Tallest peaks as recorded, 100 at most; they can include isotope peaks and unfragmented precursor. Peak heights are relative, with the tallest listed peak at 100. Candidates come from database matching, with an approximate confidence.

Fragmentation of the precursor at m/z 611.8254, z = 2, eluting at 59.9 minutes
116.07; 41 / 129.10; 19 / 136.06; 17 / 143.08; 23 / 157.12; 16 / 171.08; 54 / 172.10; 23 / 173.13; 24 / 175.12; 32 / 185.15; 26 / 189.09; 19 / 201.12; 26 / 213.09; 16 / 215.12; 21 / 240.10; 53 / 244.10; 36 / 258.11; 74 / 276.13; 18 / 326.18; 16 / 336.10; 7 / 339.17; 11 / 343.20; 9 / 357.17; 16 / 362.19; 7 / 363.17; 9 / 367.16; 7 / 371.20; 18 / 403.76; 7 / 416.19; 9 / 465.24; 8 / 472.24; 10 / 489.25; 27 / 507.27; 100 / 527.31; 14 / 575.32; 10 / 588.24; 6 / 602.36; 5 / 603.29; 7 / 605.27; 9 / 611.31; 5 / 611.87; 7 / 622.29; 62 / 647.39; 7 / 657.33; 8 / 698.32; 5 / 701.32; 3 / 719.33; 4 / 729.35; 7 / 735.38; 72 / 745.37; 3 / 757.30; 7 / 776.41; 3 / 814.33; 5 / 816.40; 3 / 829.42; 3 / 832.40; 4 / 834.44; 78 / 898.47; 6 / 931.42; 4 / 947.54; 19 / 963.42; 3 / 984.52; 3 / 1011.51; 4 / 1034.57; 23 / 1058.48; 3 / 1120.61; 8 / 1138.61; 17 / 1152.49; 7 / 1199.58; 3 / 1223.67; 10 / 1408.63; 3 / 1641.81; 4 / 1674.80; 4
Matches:
1. STSLVLDQFGR, 99%
Formula: C53H87N15O18
Theoretical neutral mass: 1221.6354 Da
Matched intensity: 48%
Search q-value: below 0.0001
Organism: Corynebacterium glutamicum
Precursor neutral mass: 1221.636 Da
Order taken from the database: S1-T2, Q8-G10
Assignments:
b2-H2O: 171.08
y1: 175.12
b2: 189.09
int(DQ): 244.10
b3-H2O: 258.11
y3-NH3: 362.19
b4-H2O: 371.20
y4: 507.27
y5-NH3: 605.27
y5: 622.29
y6: 735.38
y7: 834.44
y8: 947.54
y9: 1034.57

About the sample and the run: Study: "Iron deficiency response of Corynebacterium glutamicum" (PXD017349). The sample material stems from Corynebacterium glutamicum ATCC 13032. Sample details: strain: ATCC 13032; genotype: wild type; material: cells; medium: glucose minimal medium; time: late exponential phase; treatment: regular iron; dose: 36 µM iron. The digesting enzyme was trypsin. Spectrometer: TripleTOF 6600.